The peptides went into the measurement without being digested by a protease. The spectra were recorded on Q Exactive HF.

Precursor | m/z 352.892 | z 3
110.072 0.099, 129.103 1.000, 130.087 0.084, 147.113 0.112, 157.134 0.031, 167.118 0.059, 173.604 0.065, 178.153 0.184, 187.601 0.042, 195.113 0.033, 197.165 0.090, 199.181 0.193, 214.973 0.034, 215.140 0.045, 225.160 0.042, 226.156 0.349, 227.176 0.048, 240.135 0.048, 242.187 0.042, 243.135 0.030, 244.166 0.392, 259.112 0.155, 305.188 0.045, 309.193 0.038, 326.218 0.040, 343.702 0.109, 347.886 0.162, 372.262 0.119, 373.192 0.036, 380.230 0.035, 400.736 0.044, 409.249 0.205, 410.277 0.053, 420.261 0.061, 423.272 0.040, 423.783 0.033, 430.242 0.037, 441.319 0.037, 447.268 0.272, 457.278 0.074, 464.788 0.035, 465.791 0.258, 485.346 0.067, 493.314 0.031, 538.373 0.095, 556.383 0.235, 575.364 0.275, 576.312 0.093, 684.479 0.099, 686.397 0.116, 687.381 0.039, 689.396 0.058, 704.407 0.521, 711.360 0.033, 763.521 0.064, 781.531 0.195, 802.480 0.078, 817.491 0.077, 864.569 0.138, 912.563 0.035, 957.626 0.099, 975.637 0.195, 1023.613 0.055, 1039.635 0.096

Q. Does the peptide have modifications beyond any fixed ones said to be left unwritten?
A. Yes, specifically oxidation on M2.

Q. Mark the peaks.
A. 147.113 is y1; 244.166 is y2; 372.262 is y3; 485.346 is y4; 556.383 is y5; 684.479 is y6; 781.531 is y7; 464.788 is y8++; 373.192 is b3; 129.103 is y1-H2O; 130.087 is y1-NH3; 226.156 is y2-H2O; 864.569 is y8-CH4SO; 259.112 is b2-NH3; 309.193 is b3-CH4SO; 447.268 is b8-NH3++; 410.277 is internal PKAL; 441.319 is internal KALK; 538.373 is internal PKALK

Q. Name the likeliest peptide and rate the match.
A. KM[Oxidation]PKALKPK (confidence 99%)